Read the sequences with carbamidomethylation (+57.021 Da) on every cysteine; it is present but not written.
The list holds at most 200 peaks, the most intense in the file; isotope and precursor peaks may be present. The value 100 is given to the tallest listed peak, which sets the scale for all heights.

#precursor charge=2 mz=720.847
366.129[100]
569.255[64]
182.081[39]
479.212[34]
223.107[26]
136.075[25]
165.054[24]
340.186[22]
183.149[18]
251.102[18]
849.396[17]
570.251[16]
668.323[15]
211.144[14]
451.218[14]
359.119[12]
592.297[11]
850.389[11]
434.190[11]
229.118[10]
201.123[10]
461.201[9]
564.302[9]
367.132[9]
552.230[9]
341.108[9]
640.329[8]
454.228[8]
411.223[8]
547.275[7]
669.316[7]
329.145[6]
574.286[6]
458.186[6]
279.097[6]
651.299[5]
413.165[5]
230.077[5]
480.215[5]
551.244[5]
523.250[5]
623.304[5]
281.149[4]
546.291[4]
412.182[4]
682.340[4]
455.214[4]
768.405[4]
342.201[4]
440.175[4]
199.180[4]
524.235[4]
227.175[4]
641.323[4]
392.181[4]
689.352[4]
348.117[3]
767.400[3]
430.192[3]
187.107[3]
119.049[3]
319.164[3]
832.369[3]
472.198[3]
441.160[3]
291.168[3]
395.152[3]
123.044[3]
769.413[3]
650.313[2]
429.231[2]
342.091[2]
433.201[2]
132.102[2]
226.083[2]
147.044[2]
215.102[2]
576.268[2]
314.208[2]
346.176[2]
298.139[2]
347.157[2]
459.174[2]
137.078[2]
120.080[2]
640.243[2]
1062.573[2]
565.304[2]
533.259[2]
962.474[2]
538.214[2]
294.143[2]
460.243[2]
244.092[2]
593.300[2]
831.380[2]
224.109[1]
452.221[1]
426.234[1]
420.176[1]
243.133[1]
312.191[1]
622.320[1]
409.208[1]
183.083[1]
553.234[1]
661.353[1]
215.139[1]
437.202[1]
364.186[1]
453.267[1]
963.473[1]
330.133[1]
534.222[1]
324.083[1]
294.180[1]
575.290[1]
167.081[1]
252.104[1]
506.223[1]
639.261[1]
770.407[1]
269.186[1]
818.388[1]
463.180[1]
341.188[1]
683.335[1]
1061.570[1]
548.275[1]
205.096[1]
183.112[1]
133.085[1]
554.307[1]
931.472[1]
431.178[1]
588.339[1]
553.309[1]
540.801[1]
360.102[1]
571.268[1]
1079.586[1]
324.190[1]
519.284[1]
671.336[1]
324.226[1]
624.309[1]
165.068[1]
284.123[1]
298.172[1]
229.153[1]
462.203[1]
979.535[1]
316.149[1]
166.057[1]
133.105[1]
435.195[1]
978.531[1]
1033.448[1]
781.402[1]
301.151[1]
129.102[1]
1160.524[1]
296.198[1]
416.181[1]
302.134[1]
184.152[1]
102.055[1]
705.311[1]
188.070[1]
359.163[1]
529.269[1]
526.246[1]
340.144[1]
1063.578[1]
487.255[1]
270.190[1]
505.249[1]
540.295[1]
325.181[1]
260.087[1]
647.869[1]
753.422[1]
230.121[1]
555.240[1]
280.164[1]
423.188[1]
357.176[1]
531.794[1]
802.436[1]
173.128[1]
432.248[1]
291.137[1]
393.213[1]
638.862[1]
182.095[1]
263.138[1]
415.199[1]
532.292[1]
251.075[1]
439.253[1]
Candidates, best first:
1) SYDLLPIENDVY [very strong]
Modified residues: none; Molecular formula: C66H97N13O23; Theoretical neutral mass: 1439.6820 Da; Taxon: Homo sapiens; Specificity: one end was not made by the enzyme; Stretches of unproven order: S1-Y2, N9-D10
Assigned peaks: 182.08 (y1) | 281.15 (y2) | 639.26 (y5) | 849.40 (y7) | 962.47 (y8) | 251.10 (b2) | 366.13 (b3) | 479.21 (b4) | 592.30 (b5) | 689.35 (b6) | 802.44 (b7) | 931.47 (b8) | 263.14 (y2-18) | 831.38 (y7-18) | 832.37 (y7-17) | 348.12 (b3-18) | 461.20 (b4-18) | 574.29 (b5-18) | 671.34 (b6-18) | 223.11 (a2) | 451.22 (a4) | 564.30 (a5) | 661.35 (a6) | 324.23 (int(LLP)) | 329.15 (int(NDV)) | 340.19 (int(PIE)) | 341.11 (int(END-18)) | 342.20 (int(DLL)) | 357.18 (int(IEN)) | 359.12 (int(END)) | 392.18 (int(YDL)) | 439.25 (int(DLLP)) | 453.27 (int(LPIE)) | 454.23 (int(PIEN)) | 458.19 (int(ENDV)) | 569.26 (int(PIEND)) | 668.32 (int(PIENDV)) | 102.06 (immonium E) | 136.08 (immonium Y) | 137.08 (immonium Y M+1) | 183.08 (y1 M+1) | 224.11 (a2 M+1) | 252.10 (b2 M+1) | 341.19 (int(PIE) M+1) | 367.13 (b3 M+1) | 452.22 (a4 M+1) | 462.20 (b4-18 M+1) | 480.22 (b4 M+1) | 565.30 (a5 M+1) | 575.29 (b5-18 M+1) | 593.30 (b5 M+1) | 963.47 (y8 M+1)

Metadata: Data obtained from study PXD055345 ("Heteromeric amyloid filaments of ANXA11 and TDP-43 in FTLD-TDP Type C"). The sample material stems from Homo sapiens. Conditions of this sample: material: prefrontal cortex, sarkosyl-insoluble filament extract; clinical group: FTLD-TDP type C; extract: sarkosyl-insoluble, chymotrypsin digest; fraction: 1. The sample was digested using chymotrypsin. Peptides were fragmented with HCD and the spectra were recorded on Q Exactive Plus.